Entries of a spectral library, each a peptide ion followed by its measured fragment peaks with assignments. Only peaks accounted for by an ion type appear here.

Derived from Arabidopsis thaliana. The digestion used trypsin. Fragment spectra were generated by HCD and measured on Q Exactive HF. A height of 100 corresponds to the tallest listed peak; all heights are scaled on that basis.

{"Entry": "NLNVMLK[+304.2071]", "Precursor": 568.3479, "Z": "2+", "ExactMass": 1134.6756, "mz_values": [104.053,200.140,210.124,211.108,228.135,305.214,324.168,325.151,342.177,345.160,441.246,451.320,564.404,695.445,794.514,908.565], "intensity_values": [8,65,6,22,88,26,6,14,40,4,10,100,55,43,8,4], "annotation": ["imm. M","a2","b2-H2O","b2-NH3","b2","cleaved tag","b3-H2O","b3-NH3","b3","internal NVM","b4","y1","y2","y3","y4","y5"]}
Match confidence: 0.98

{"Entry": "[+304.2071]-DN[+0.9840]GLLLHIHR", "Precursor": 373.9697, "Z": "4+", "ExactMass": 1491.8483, "mz_values": [110.072,112.087,143.118,157.109,158.093,171.113,175.119,199.181,223.156,227.176,251.151,281.664,284.197,286.139,294.167,295.151,305.214,312.178,338.206,364.234,388.210,394.748,408.235,420.241,425.262,451.289,477.318,479.801,501.295,517.258,535.269,545.295,562.321,564.294,574.280,592.290,658.380,675.405,677.375,687.362,705.374,788.490], "intensity_values": [100,3,16,2,6,5,72,28,30,7,44,100,3,4,4,16,29,50,27,23,3,18,5,78,91,2,2,2,2,6,41,6,69,2,13,49,2,22,4,4,5,6], "annotation": ["imm. H","imm. R-NH3","internal GL-CO","y1-H2O","y1-NH3","internal GL","y1","internal LL-CO","internal LH-CO","internal LL","internal LH","y4²⁺","internal GLL","internal N[+0.9840]GL","y2-H2O","y2-NH3","cleaved tag","y2","y5²⁺","internal LLH","internal HIH","y6²⁺","y3-NH3","b1","y3","y7²⁺","internal LLLH","y8²⁺","internal LHIH","b2-H2O","b2","y4-NH3","y4","a3","b3-H2O","b3","y5-NH3","y5","a4","b4-H2O","b4","y6"]}
Match confidence: 0.99

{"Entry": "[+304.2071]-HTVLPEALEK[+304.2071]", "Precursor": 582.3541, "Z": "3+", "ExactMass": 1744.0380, "mz_values": [102.056,110.072,221.641,263.159,272.164,298.139,305.214,312.693,321.698,378.240,442.274,451.320,525.309,543.322,562.354,580.363,614.394,624.378,642.390,693.446,755.473,764.484,990.582], "intensity_values": [19,49,6,19,16,22,40,8,11,6,19,100,12,21,7,31,6,9,21,12,18,11,6], "annotation": ["imm. E","imm. H","b1²⁺","b2-H2O²⁺","b2²⁺","internal PEA","cleaved tag","b3-H2O²⁺","b3²⁺","b4²⁺","b1","y1","b2-H2O","b2","y2-H2O","y2","a3","b3-H2O","b3","y3","b4","y4","y6"]}
Match confidence: 0.99

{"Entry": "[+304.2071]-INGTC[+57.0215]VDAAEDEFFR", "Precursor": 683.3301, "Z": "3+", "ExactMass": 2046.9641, "mz_values": [102.055,120.081,158.093,175.119,305.161,305.214,322.187,375.134,390.303,418.299,469.256,532.342,589.363,598.298,662.420,672.401,690.410,713.325,822.451,832.437,842.368,850.442,913.401,984.442,1099.471], "intensity_values": [54,100,30,81,19,51,16,22,23,92,22,59,49,81,20,64,71,38,14,12,45,41,55,57,85], "annotation": ["imm. E","imm. F","y1-NH3","y1","y2-NH3","cleaved tag","y2","internal C[+57.0215]VD","a1","b1","y3","b2","b3","y4","a4","b4-H2O","b4","y5","a5","b5-H2O","y6","b5","y7","y8","y9"]}
Match confidence: 0.99